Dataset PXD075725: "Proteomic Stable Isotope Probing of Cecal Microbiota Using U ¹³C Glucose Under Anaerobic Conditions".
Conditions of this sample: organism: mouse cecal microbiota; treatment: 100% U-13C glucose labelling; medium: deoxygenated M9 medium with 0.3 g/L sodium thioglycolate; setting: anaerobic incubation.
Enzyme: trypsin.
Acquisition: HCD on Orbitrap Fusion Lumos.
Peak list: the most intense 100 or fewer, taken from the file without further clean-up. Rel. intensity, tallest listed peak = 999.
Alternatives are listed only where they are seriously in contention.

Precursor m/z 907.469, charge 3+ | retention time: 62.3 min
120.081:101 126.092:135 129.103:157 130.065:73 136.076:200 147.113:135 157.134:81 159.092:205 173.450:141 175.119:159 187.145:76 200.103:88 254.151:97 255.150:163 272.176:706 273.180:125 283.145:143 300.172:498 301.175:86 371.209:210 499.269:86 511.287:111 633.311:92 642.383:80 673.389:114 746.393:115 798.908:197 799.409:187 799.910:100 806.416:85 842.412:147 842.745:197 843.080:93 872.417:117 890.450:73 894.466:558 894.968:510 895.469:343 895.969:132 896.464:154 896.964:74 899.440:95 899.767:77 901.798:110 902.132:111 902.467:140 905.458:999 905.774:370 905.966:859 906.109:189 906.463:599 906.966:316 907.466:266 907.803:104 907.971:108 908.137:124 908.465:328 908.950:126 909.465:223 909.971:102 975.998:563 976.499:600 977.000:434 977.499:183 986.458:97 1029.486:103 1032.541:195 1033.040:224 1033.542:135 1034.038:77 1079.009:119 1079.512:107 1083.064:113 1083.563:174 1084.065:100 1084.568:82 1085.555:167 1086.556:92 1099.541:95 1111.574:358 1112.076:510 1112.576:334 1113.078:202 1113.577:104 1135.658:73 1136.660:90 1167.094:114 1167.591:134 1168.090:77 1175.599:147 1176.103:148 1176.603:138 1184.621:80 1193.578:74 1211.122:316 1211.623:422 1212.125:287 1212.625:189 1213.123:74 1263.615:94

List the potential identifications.
1. WLAQGTIYPDVIESC[+57.0215]SVKGPSATIK	99%

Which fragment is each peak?
147.11 [y1], 673.39 [y7], 894.47 [y17++], 976.00 [y18++], 1032.54 [y19++], 1083.06 [y20++], 1111.57 [y21++], 1175.60 [y22++], 1211.12 [y23++], 300.17 [b2], 371.21 [b3], 499.27 [b4], 129.10 [y1-H2O], 1167.09 [y22-NH3++], 272.18 [a2], 901.80 [p-NH3+++], 907.47 [p+++], 200.10 [internal-AQ], 136.08 [immonium Y], 159.09 [immonium W], 273.18 [a2 iso1], 301.18 [b2 iso1], 894.97 [y17++ iso1], 895.47 [y17++ iso2], 895.97 [y17++ iso3], 902.13 [p-NH3+++ iso1], 902.47 [p-NH3+++ iso2], 907.80 [p+++ iso1], 908.14 [p+++ iso2], 908.47 [p+++ iso3], 976.50 [y18++ iso1], 977.00 [y18++ iso2], 977.50 [y18++ iso3], 1033.04 [y19++ iso1], 1033.54 [y19++ iso2], 1034.04 [y19++ iso3], 1083.56 [y20++ iso1], 1084.07 [y20++ iso2], 1084.57 [y20++ iso3], 1112.08 [y21++ iso1], 1112.58 [y21++ iso2], 1113.08 [y21++ iso3], 1167.59 [y22-NH3++ iso1], 1168.09 [y22-NH3++ iso2], 1176.10 [y22++ iso1], 1176.60 [y22++ iso2], 1211.62 [y23++ iso1], 1212.13 [y23++ iso2], 1212.63 [y23++ iso3]

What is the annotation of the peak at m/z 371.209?
m/z: 371.209 | Ion: b3 | Description: the first 3 residues (WLA), charge 1+

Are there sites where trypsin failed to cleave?
1 skipped, after K18.

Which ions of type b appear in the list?
b2, b3 and b4.